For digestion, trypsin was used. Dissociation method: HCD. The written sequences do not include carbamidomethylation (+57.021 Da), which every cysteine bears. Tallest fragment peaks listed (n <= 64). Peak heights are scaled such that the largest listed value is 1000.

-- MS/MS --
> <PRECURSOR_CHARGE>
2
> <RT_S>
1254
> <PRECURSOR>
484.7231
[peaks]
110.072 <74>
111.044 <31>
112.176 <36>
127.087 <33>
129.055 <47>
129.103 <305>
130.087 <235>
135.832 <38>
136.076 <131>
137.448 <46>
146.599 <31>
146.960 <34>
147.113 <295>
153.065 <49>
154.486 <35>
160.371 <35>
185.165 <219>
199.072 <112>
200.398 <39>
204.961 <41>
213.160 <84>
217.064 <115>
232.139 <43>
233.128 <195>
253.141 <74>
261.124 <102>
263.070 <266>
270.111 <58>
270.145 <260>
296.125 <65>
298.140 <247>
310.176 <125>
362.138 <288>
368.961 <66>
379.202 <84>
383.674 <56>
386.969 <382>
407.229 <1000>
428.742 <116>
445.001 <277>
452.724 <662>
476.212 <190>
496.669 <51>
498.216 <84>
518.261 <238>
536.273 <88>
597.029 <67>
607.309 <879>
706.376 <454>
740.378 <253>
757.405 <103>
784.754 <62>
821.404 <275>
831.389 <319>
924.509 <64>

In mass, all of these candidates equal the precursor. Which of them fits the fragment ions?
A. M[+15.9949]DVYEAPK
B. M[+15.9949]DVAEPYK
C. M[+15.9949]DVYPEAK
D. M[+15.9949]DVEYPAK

B fits best.

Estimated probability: 0.99
Matched peaks:
- y1+ +K, 147.11
- y2+ +Y, 310.18
- y3+ +P, 407.23
- y4+ +E, 536.27
- y5+ +A, 607.31
- y6+ +V, 706.38
- y7+ +D, 821.40
- b2+ +M[+15.9949]D, 263.07
- b3+ +V, 362.14
- y1-H2O+, 129.10
- y1-NH3+, 130.09
- y4-H2O+, 518.26
- b2-CH4SO+, 199.07
- b3-CH4SO+, 298.14
- b5-CH4SO+, 498.22
- prec-CH4SO++, 452.72
- prec-NH3++, 476.21
- internal PY-CO, 233.13
- internal PY, 261.12
- imm. Y, 136.08